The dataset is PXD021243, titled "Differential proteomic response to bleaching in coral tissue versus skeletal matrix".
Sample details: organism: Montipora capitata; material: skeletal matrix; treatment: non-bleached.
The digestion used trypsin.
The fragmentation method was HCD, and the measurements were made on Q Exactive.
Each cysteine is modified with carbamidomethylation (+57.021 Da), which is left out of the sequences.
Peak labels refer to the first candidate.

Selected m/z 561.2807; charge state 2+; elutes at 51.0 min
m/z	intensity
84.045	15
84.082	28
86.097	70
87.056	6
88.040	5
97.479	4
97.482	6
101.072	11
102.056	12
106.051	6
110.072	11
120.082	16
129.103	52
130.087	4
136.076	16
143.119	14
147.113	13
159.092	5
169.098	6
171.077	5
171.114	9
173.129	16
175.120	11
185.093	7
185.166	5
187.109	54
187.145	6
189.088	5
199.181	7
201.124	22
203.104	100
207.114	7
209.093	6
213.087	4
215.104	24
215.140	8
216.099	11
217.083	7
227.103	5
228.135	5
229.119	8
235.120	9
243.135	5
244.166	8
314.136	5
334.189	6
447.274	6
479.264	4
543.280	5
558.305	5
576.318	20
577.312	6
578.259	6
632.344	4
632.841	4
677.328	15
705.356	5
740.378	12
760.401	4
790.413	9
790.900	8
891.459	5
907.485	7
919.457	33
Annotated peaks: {"imm(E-H2O)": 84.045, "imm(L/I)": 86.097, "a1": 88.040, "imm(E)": 102.056, "y1": 106.051, "imm(H)": 110.072, "y2-H2O": 185.093, "a2": 187.109, "int. VE-CO": 201.124, "y2": 203.104, "int. EP-H2O": 209.093, "b2": 215.104, "int. IE-CO": 215.140, "int. EP": 227.103, "int. VE": 229.119, "int. PH": 235.120, "int. IE": 243.135, "y3-H2O": 314.136, "int. PHV": 334.189, "int. PHVI": 447.274, "int. HVIE": 479.264, "int. PHVIE": 576.318, "b5": 578.259, "b6": 677.328, "y7-H2O": 760.401, "b7": 790.413, "a8": 891.459, "b8": 919.457}
Top candidate: DVEPHVIEPS 0.99
Modified residues: none | Formula: C49H76N12O18 | Theoretical neutral mass: 1120.5401 Da | Error: +6.1 ppm | Explained intensity: 58% | Observed mass: 1120.547 Da